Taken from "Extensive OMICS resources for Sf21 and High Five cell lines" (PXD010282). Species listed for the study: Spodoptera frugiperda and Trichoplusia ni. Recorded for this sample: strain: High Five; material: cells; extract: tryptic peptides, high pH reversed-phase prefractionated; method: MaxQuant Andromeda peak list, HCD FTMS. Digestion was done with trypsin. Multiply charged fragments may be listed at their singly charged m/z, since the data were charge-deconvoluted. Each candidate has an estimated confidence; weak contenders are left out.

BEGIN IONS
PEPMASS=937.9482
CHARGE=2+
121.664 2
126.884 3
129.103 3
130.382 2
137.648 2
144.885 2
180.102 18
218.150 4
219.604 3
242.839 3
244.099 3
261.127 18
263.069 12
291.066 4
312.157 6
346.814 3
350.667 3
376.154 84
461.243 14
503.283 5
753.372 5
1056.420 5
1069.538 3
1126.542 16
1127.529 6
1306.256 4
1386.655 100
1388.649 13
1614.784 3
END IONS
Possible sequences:
* LM[Oxidation]DLPYGSTQSYGDLAK	90%
Chemical formula: C82H127N19O29S | Calculated mass: 1873.8768 Da | Precursor error: +2.7 ppm | Share of listed intensity explained: 72% | Organism: Trichoplusia ni | Measured neutral mass: 1873.882 Da | Order taken from the database: L1-M2, P5-Y6, G7-Q10, S11-Y12, G13-L15, A16-K17
Annotation:
129.103 y(1)-H2O
218.150 y(2)
261.127 b(2)
263.069 int M[Oxidation]D
312.157 b(3)-CH4SO
376.154 b(3)
503.283 y(5)
753.372 y(7)
1126.542 y(11)
1386.655 y(13)